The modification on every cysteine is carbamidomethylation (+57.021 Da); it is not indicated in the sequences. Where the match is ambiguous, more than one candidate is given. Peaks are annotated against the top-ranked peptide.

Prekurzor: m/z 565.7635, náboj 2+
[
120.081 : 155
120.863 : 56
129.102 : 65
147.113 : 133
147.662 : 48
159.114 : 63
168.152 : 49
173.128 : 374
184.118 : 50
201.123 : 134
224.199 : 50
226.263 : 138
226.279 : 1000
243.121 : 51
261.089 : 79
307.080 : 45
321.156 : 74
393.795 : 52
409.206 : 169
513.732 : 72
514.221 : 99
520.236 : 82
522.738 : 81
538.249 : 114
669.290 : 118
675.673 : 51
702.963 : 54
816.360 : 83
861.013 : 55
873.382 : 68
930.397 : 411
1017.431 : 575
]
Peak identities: y9 at 1017.43, y8 at 930.40, a2 at 173.13, y3 at 409.21, immonium F at 120.08, b2 at 201.12, y1 at 147.11, y5 at 669.29, y4 at 538.25, y6 at 816.36, y4-H2O at 520.24, internal ME at 261.09, y7 at 873.38, y1-H2O at 129.10
Leading candidate: ISGGFMEFDK (secure)
Mods: none | Formula: C51H75N11O16S | Theoretical neutral mass: 1129.5114 Da | Intensity explained: 55% | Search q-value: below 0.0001 | Source protein: Ribosomal protein (CHLRE_02g088900v5, A8I8Z4) | Protein positions: 164-173 | Organism: Chlamydomonas reinhardtii | Neutral mass: 1129.512 Da

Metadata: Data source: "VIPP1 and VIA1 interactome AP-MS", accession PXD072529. The study covers Synechocystis sp. PCC 6803 and Chlamydomonas reinhardtii. Conditions of this sample: extract: co-immunoprecipitation eluate, in-gel trypsin digest. For digestion, trypsin was used. For these spectra the fragmentation method was HCD.